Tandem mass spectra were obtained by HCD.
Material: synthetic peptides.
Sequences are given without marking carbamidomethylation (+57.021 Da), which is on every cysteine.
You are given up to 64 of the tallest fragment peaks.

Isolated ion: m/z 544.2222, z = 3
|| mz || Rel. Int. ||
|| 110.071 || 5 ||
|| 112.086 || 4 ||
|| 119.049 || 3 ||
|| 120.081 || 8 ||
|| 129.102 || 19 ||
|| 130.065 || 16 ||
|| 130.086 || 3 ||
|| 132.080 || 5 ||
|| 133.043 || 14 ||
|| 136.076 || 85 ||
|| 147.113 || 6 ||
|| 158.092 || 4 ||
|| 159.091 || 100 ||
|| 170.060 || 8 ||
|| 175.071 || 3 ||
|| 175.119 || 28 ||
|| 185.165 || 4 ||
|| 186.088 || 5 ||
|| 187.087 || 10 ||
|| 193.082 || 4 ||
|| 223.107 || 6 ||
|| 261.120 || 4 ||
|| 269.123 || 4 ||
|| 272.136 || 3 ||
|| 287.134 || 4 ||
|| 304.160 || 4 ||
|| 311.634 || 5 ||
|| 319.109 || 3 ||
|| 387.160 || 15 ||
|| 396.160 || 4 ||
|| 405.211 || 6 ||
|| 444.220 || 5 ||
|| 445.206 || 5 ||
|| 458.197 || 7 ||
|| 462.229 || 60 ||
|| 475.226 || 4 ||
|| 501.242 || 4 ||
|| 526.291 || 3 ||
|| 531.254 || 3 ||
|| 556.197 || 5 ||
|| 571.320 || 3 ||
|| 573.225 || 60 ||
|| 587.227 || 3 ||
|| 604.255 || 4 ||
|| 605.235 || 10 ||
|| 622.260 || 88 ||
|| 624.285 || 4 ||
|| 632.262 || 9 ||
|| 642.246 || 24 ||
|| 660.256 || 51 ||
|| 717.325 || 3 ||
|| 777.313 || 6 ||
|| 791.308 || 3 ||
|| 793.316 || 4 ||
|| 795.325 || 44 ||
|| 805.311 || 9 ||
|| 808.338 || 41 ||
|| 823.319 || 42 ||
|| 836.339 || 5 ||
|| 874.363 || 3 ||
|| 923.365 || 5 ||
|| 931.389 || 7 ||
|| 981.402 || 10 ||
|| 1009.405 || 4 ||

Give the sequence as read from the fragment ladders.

Since the precursor at m/z 544.2222 has charge 3+, its neutral mass is 1629.645 Da.

y series | from C-terminus | start H2O + H+ (19.018):
y1 175.119: +156.101 = R
y2 304.160: +129.041 = E
y3 405.211: +101.051 = T
y4 462.229: +57.018 = G
y5 622.260: +160.031 = C(+57.02)
y6 808.338: +186.078 = W
Gap between the last y ion and the whole peptide (MH+): 822.31 = an unassigned stretch

The b ions, taken from the N-terminus, build up from a proton (1.007):
b2 272.136: +271.129 = tentatively D + R, order unknown
b3 387.160: +115.024 = D
b4 458.197: +71.037 = A
b5 573.225: +115.028 = D
b6 660.256: +87.031 = S
b7 823.319: +163.063 = Y
b8 1009.405: +186.086 = W

So far the sequence reads [271.129 Da]DADSYWCGTER, with masses in place of the unread parts.

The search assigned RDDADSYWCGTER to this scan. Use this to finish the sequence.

- RD: calculated 271.128, observed 271.129
Calculated mass 1629.648 Da; observed 1629.645 Da.

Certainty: 99%
Ion assignments:
159.09 → Imm-W
622.26 → y5
136.08 → Imm-Y
573.23 → b5
462.23 → y4
660.26 → b6
795.33 → a7
823.32 → b7
808.34 → y6
175.12 → y1
642.25 → b6-H2O
387.16 → b3
133.04 → Imm-C(cam)
981.40 → a8
605.24 → y5-NH3
632.26 → a6
805.31 → b7-H2O
458.20 → b4
405.21 → y3
223.11 → y4-NH3^2+
445.21 → y4-NH3
311.63 → y5^2+
444.22 → y4-H2O
556.20 → b5-NH3
604.26 → y5-H2O
287.13 → y2-NH3
396.16 → y6-NH3^2+
1009.41 → b8
304.16 → y2
112.09 → Imm-R-NH3
158.09 → y1-NH3
319.11 → internal CGT
272.14 → b2
587.23 → y9^2+
791.31 → y6-NH3